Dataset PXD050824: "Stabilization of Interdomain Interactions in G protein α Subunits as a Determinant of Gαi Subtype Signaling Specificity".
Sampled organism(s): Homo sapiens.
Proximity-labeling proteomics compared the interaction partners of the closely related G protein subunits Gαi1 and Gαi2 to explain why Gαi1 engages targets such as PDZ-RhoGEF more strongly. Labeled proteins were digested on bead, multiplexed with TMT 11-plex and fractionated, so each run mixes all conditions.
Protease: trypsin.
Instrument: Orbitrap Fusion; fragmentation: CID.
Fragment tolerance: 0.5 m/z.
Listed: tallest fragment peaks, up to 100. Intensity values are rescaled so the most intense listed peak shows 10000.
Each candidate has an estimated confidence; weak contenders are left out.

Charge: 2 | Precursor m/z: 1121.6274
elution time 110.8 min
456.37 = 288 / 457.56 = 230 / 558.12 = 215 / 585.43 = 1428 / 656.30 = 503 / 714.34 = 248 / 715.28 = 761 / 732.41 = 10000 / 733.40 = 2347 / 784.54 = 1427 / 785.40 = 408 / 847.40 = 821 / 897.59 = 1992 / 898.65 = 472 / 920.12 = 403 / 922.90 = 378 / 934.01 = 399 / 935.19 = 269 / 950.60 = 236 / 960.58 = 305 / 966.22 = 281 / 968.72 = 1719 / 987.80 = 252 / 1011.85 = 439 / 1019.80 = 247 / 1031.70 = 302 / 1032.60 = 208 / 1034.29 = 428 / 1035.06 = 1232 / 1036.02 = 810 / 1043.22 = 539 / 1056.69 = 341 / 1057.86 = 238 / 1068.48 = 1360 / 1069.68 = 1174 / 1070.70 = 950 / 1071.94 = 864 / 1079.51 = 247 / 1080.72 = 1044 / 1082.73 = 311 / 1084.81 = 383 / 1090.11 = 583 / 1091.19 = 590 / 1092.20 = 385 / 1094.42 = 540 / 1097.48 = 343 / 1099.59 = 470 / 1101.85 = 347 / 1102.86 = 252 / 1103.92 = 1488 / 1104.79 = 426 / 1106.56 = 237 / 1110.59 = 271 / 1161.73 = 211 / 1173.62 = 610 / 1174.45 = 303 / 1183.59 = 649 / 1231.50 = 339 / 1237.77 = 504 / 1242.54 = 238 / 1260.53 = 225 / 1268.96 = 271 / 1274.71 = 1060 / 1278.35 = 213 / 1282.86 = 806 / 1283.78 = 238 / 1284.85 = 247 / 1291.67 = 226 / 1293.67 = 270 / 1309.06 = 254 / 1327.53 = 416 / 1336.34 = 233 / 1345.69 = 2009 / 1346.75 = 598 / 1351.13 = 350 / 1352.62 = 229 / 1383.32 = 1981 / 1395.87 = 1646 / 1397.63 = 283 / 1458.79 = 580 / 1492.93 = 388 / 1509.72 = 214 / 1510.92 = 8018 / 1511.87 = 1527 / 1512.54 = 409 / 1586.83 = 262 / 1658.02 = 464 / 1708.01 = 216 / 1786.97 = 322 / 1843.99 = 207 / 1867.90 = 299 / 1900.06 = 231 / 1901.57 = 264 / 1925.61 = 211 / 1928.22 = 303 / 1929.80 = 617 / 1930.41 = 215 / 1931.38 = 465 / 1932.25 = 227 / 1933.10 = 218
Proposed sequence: [+229.1629]-LLEAQIATGGVIDPVHSHR, 99%
Mods: a TMT 6/10/11-plex tag on the N-terminus
Calculated mass: 2241.2433 Da
Error: -1.3 ppm
Share of listed intensity explained: 61%
Cleavages seen: 13 of 18
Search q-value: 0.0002
Precursor neutral mass: 2241.240 Da
Stretches of unproven order: G9-V11, P14-H16, S17-H18
Fragment assignments: y6+ (732.41); y7+ (847.40); y8+ (960.58); y11+ (1173.62); y12+ (1274.71); y13+ (1345.69); y14+ (1458.79); y15+ (1586.83); y16+ (1658.02); y17+ (1786.97); y18+ (1900.06); b2+ (456.37); b3+ (585.43); b5+ (784.54); b6+ (897.59); b7+ (968.72); b8+ (1069.68); b11+ (1282.86); b12+ (1395.87); b13+ (1510.92); b16+ (1843.99); b18++ (1035.06); y6-H2O+ (714.34); y10-NH3+ (1099.59); b13-H2O+ (1492.93); y6+ isotope (733.40); b5+ isotope (785.40); b6+ isotope (898.65); b8+ isotope (1070.70); y11+ isotope (1174.45); b11+ isotope (1283.78); y13+ isotope (1346.75); b13+ isotope (1511.87)